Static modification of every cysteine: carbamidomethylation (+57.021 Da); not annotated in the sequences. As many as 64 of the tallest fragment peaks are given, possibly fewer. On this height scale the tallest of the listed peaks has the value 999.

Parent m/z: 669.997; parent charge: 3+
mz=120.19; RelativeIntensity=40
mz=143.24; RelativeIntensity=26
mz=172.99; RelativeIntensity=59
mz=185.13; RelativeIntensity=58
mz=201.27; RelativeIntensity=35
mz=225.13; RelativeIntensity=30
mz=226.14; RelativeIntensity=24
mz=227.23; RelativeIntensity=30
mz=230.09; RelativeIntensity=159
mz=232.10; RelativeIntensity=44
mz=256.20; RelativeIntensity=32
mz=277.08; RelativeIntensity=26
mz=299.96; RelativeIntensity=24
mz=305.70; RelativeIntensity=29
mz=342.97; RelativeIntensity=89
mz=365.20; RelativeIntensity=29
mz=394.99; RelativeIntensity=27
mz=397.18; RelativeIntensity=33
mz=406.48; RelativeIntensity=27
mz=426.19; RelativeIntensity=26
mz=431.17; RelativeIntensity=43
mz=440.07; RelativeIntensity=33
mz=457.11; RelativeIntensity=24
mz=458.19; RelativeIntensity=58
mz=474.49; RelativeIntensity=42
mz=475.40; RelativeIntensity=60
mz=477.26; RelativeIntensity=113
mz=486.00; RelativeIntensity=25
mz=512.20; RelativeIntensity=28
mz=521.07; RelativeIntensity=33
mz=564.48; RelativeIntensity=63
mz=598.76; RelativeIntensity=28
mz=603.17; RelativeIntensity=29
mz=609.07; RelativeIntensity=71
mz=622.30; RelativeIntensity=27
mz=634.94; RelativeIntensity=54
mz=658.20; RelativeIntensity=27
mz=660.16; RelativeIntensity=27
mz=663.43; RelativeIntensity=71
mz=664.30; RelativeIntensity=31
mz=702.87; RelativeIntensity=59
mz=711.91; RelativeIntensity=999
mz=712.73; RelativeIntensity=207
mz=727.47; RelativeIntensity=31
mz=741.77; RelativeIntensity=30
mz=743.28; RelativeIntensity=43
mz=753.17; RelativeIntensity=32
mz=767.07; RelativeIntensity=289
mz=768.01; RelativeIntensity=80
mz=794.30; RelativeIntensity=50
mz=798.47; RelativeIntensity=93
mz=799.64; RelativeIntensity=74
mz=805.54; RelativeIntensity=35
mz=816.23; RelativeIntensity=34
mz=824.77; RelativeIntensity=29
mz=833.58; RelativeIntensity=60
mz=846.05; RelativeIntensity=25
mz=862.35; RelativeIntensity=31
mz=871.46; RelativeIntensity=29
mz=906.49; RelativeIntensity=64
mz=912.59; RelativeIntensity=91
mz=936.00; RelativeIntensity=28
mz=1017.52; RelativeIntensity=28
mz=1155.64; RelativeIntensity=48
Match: N[Deamidated]GGLDQPGLDEIAHLASSGR - 0.98
Theoretical neutral mass: 2006.9657 Da | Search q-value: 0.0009
Peak identities: 232.10 is y(2) +GR; 477.26 is y(5) +ASS; 727.47 is y(7) +HL; 798.47 is y(8) +A; 1155.64 is y(11) +DEI; 634.94 is y(12) 2+ +L; 663.43 is y(13) 2+ +G; 711.91 is y(14) 2+ +P; 833.58 is y(16) 2+ +DQ; 172.99 is b(2) +N[Deamidated]G; 230.09 is b(3) +G; 342.97 is b(4) +L; 458.19 is b(5) +D

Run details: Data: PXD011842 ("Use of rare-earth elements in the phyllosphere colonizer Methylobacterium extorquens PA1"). This sample is of Methylorubrum extorquens PA1 origin. Experimental condition: strain: PA1; material: bacterial cells. Proteolysis was carried out with trypsin. MS instrument: Orbitrap Fusion | fragmentation: HCD. The fragment scans are low resolution (about ±0.5 m/z).